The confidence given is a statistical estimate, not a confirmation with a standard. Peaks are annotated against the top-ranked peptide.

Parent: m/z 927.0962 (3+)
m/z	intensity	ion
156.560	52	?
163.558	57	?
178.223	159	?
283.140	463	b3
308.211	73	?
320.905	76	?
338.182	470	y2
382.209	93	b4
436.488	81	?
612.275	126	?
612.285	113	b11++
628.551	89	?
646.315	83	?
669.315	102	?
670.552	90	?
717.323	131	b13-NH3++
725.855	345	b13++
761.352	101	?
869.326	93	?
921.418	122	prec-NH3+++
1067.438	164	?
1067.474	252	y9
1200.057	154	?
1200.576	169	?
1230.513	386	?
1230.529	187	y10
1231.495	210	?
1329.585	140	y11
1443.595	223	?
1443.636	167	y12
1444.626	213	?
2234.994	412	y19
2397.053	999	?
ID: PGQVYNNANQHINVYGDDVEVDYR
Confidence in the match: 0.90
Modifications: none; Chemical formula: C120H175N35O42; Error: +1.2 ppm; Share of listed intensity explained: 44%; From protein: Putative GPI-anchor transamidase (PIG-K, Q8T4E1); Residues: 100-123; Protein's organism: Drosophila melanogaster; Neutral mass: 2778.267 Da; Residues the ladder does not order: P1-Q3, N6-H11, G16-D22, Y23-R24

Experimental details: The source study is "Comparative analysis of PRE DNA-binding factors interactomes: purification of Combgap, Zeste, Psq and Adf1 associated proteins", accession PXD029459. Derived from Drosophila melanogaster. Experimental condition: strain: S2 cells; material: nuclear extract; extract: immunoprecipitation eluate. Peptides were produced with trypsin as the protease. The instrument used was Orbitrap Fusion Lumos.